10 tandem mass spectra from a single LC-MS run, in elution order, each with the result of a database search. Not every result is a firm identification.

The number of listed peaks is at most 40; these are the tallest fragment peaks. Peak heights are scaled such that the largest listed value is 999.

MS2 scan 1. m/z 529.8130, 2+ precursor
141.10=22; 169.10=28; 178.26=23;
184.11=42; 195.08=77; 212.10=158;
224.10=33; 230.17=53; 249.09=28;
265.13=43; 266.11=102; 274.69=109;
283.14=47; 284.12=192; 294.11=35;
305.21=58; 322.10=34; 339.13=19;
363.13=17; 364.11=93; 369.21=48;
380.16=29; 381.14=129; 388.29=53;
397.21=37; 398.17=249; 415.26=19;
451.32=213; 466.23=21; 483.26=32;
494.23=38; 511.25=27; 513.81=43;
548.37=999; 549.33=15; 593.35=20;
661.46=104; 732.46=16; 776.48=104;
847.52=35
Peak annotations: 451.32 [y(1)], 548.37 [y(2)], 661.46 [y(3)], 776.48 [y(4)], 847.52 [y(5)], 212.10 [b(2)], 283.14 [b(3)], 398.17 [b(4)], 511.25 [b(5)], 415.26 [y(5)-H2O(2+)], 195.08 [b(2)-NH3], 265.13 [b(3)-H2O], 266.11 [b(3)-NH3], 380.16 [b(4)-H2O], 381.14 [b(4)-NH3], 494.23 [b(5)-NH3], 184.11 [a(2)], 483.26 [a(5)], 141.10 [int PA-CO], 169.10 [int PA], 284.12 [int PAD], 397.21 [int PADL], 305.21 [cleaved tag]
Potential peptides:
1. NPADLPK(+304.21) [99%]
Precursor error: +2.1 ppm

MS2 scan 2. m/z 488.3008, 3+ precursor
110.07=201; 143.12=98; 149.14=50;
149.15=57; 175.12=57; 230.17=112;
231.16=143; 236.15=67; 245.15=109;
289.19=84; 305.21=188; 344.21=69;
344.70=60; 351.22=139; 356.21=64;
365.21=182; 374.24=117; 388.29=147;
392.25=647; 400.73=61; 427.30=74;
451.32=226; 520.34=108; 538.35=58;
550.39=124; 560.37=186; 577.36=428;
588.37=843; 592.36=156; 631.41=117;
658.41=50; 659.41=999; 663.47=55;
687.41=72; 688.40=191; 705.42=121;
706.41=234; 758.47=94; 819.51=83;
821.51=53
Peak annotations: 451.32 [y(1)], 520.34 [y(2)], 577.36 [y(3)], 289.19 [y(3)(2+)], 705.42 [y(4)], 392.25 [b(1)], 588.37 [b(3)], 659.41 [b(4)], 758.47 [b(5)], 687.41 [y(4)-H2O], 688.40 [y(4)-NH3], 344.21 [y(4)-H2O(2+)], 344.70 [y(4)-NH3(2+)], 560.37 [a(3)], 631.41 [a(4)], 305.21 [cleaved tag]
Potential peptides:
1. (+304.21)-SPVAVQGS(-18.01)K(+304.21) [85%]
2. none of these [15%]
Precursor error: +0.3 ppm

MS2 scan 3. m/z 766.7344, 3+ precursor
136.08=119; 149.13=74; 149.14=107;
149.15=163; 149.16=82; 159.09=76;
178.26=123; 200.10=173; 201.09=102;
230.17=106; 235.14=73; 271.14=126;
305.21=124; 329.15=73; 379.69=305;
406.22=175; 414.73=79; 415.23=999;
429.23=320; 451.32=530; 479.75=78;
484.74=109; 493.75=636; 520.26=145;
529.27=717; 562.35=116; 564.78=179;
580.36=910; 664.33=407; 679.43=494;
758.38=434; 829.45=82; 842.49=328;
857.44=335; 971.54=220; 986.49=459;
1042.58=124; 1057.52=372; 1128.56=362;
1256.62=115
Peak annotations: 451.32 [y(1)], 580.36 [y(2)], 679.43 [y(3)], 842.49 [y(4)], 971.54 [y(5)], 1042.58 [y(6)], 758.38 [b(4)], 379.69 [b(4)(2+)], 857.44 [b(5)], 429.23 [b(5)(2+)], 986.49 [b(6)], 493.75 [b(6)(2+)], 1057.52 [b(7)], 529.27 [b(7)(2+)], 1128.56 [b(8)], 564.78 [b(8)(2+)], 1256.62 [b(9)], 664.33 [b(10)(2+)], 562.35 [y(2)-H2O], 484.74 [b(6)-H2O(2+)], 520.26 [b(7)-H2O(2+)], 829.45 [a(5)], 200.10 [int AQ], 201.09 [int EA], 271.14 [int AAQ], 329.15 [int QAE], 136.08 [Y immonium], 305.21 [cleaved tag]
Potential peptides:
1. (+304.21)-GH(+15.99)QDVEAAQAEYVEK(+304.21) [70%]
2. none of these [30%]

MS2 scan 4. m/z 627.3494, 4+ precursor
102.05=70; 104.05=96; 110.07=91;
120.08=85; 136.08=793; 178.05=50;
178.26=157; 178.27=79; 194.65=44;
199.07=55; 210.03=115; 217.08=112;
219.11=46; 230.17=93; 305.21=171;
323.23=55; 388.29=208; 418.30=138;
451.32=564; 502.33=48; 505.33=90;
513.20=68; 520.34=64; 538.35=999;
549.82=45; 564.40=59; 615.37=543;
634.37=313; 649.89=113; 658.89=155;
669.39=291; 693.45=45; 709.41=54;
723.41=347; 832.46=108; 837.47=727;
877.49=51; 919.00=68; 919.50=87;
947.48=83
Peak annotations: 451.32 [y(1)], 538.35 [y(2)], 669.39 [y(3)], 832.46 [y(4)], 947.48 [y(5)], 418.30 [b(1)], 505.33 [b(2)], 634.37 [b(3)], 615.37 [b(5)(2+)], 658.89 [b(6)(2+)], 723.41 [b(7)(2+)], 837.47 [b(9)(2+)], 919.00 [b(10)(2+)], 520.34 [y(2)-H2O], 649.89 [b(6)-H2O(2+)], 199.07 [int SE-H2O], 217.08 [int SE], 102.05 [E immonium], 104.05 [M immonium], 136.08 [Y immonium], 305.21 [cleaved tag], 919.50 [b(10)(2+) 13C]
Potential peptides:
1. (+304.21)-LSEYK(+304.21)SELDYMSK(+304.21) picked at isotope +1 [99%]

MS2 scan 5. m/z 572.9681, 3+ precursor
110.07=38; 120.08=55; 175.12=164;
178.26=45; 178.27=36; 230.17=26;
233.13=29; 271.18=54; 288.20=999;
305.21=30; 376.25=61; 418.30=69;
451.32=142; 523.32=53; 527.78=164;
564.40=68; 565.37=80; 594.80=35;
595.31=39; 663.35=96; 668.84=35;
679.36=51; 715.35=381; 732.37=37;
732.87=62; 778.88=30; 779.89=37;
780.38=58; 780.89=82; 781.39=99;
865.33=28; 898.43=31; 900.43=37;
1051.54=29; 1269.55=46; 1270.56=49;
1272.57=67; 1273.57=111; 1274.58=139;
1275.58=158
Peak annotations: 175.12 [y(1)], 288.20 [y(2)], 663.35 [y(5)], 418.30 [b(1)], 565.37 [b(2)], 271.18 [y(2)-NH3], 120.08 [F immonium], 305.21 [cleaved tag]
Potential peptides:
1. (+304.21)-LFPPSADYPDLR with a sodium ion in place of a proton (+21.982 Da) (unlocalised) [40%]
2. none of these [60%]

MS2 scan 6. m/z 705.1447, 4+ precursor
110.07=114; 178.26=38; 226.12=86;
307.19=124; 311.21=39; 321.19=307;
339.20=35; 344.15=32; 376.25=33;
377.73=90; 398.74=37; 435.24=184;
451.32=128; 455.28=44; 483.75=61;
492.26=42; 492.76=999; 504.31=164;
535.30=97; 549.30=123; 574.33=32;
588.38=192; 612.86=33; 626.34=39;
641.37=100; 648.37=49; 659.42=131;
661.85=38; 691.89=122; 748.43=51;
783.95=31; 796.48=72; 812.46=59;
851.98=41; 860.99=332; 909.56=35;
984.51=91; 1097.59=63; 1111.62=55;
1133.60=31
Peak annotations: 451.32 [y(1)], 588.38 [y(2)], 659.42 [y(3)], 796.48 [y(4)], 398.74 [y(4)(2+)], 909.56 [y(5)], 455.28 [y(5)(2+)], 1111.62 [y(7)], 612.86 [y(8)(2+)], 648.37 [y(9)(2+)], 691.89 [y(10)(2+)], 748.43 [y(11)(2+)], 783.95 [y(12)(2+)], 812.46 [y(13)(2+)], 860.99 [y(14)(2+)], 574.33 [y(14)(3+)], 376.25 [b(1)], 504.31 [b(3)], 641.37 [b(4)], 321.19 [b(4)(2+)], 377.73 [b(5)(2+)], 435.24 [b(6)(2+)], 984.51 [b(7)], 492.76 [b(7)(2+)], 1097.59 [b(8)], 549.30 [b(8)(2+)], 626.34 [b(10)(2+)], 661.85 [b(11)(2+)], 851.98 [y(14)-H2O(2+)], 483.75 [b(7)-H2O(2+)], 226.12 [int PGA], 339.20 [int LPGA], 344.15 [int LDD], 110.07 [H immonium]
Potential peptides:
1. (+304.21)-AAGHLDDLPGALSALSDLHAHK(+304.21) [99%]
Precursor error: +2.4 ppm

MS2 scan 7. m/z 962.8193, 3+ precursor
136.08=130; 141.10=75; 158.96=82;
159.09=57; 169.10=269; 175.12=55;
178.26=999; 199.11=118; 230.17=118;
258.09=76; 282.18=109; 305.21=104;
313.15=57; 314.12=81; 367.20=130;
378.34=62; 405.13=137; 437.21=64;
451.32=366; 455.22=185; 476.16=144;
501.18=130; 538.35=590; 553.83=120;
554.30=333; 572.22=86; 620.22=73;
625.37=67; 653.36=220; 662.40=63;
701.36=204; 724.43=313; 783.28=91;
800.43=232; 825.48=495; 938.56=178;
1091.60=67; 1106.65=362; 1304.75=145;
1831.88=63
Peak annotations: 451.32 [y(1)], 538.35 [y(2)], 724.43 [y(3)], 825.48 [y(4)], 938.56 [y(5)], 1106.65 [y(7)], 553.83 [y(7)(2+)], 1304.75 [y(9)], 554.30 [b(7)], 653.36 [b(8)], 800.43 [b(9)], 625.37 [a(8)], 141.10 [int PA-CO], 169.10 [int PA], 199.11 [int PT], 258.09 [int PC(+57.02)], 282.18 [int PAI], 313.15 [int PAGS], 367.20 [int PTPA], 405.13 [int PC(+57.02)M(+15.99)], 455.22 [int PAGSAA], 476.16 [int PC(+57.02)M(+15.99)A], 620.22 [int PC(+57.02)M(+15.99)ASG], 136.08 [Y immonium], 159.09 [W immonium], 305.21 [cleaved tag]
Potential peptides:
1. VPAGSAAVFPC(+57.02)M(+15.99)ASGYPTPAITWSK(+304.21) [80%]
2. VPAGSAAVFP(+15.99)C(+57.02)MASGYPTPAITWSK(+304.21) [10%]

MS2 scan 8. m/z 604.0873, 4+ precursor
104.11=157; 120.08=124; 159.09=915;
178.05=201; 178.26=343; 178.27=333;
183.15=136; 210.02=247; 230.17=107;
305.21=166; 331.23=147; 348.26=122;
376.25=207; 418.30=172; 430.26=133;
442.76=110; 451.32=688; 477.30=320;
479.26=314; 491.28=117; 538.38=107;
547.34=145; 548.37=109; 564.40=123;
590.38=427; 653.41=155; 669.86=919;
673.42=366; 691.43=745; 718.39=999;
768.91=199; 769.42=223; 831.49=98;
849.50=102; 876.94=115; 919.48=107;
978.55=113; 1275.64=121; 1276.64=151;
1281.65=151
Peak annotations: 451.32 [y(1)], 564.40 [y(2)], 331.23 [y(3)(2+)], 669.86 [y(10)(2+)], 718.39 [y(11)(2+)], 768.91 [y(12)(2+)], 376.25 [b(1)], 477.30 [b(2)], 590.38 [b(3)], 691.43 [b(4)], 978.55 [b(6)], 673.42 [b(4)-H2O], 348.26 [a(1)], 159.09 [W immonium], 305.21 [cleaved tag], 769.42 [y(12)(2+) 13C]
Potential peptides:
1. (+304.21)-ATLTWTPPLEDGGSPIK(+304.21) plus a sodium ion in place of a proton (+21.982 Da), site not determined [90%]

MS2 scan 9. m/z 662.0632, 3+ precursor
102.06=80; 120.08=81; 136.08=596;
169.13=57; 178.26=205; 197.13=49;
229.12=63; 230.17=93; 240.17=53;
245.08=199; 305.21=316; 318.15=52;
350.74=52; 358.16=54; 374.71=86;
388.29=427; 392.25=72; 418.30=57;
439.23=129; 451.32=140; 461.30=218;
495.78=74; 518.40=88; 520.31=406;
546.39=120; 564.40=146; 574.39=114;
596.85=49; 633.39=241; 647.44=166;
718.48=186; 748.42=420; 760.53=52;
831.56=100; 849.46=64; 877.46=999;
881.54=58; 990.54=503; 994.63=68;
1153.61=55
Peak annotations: 564.40 [y(2)], 760.53 [y(4)], 831.56 [y(5)], 994.63 [y(6)], 392.25 [b(1)], 520.31 [b(2)], 633.39 [b(3)], 748.42 [b(4)], 877.46 [b(5)], 990.54 [b(6)], 1153.61 [b(7)], 546.39 [y(2)-H2O], 849.46 [a(5)], 169.13 [int T(-18.01)I-CO], 197.13 [int T(-18.01)I], 229.12 [int ID], 245.08 [int DE], 318.15 [int YAT(-18.01)], 358.16 [int IDE], 102.06 [E immonium], 136.08 [Y immonium], 305.21 [cleaved tag]
Potential peptides:
1. (+304.21)-SQIDELYAT(-18.01)IK(+304.21)I [85%]
2. none of these [15%]
Precursor error: +7.0 ppm

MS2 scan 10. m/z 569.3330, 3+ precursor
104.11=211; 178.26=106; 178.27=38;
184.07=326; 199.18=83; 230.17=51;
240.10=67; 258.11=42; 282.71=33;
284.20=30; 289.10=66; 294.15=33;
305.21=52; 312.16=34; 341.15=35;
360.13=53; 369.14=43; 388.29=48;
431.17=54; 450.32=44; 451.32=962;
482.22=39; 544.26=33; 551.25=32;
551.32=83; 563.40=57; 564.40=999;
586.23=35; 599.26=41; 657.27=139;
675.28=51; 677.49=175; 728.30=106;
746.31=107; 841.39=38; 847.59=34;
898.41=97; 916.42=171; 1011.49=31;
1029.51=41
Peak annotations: 451.32 [y(1)], 564.40 [y(2)], 282.71 [y(2)(2+)], 677.49 [y(3)], 847.59 [y(5)], 675.28 [b(6)], 746.31 [b(7)], 916.42 [b(9)], 1029.51 [b(10)], 586.23 [b(5)-H2O], 657.27 [b(6)-H2O], 728.30 [b(7)-H2O], 841.39 [b(8)-H2O], 898.41 [b(9)-H2O], 1011.49 [b(10)-H2O], 284.20 [int LGL], 289.10 [int C(+57.02)Q], 360.13 [int C(+57.02)QA], 431.17 [int C(+57.02)QAA], 305.21 [cleaved tag]
Potential peptides:
1. ESVC(+57.02)QAALGLILK(+304.21) [99%]
Precursor error: +0.2 ppm

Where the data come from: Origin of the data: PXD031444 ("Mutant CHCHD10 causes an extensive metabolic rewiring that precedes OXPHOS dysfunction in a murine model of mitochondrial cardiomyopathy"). The sample was taken from Mus musculus. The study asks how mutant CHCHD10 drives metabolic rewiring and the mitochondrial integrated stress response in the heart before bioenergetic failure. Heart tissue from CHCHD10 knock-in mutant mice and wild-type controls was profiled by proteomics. Enzyme used for proteolysis: trypsin. Measured on Orbitrap Fusion Lumos (HCD).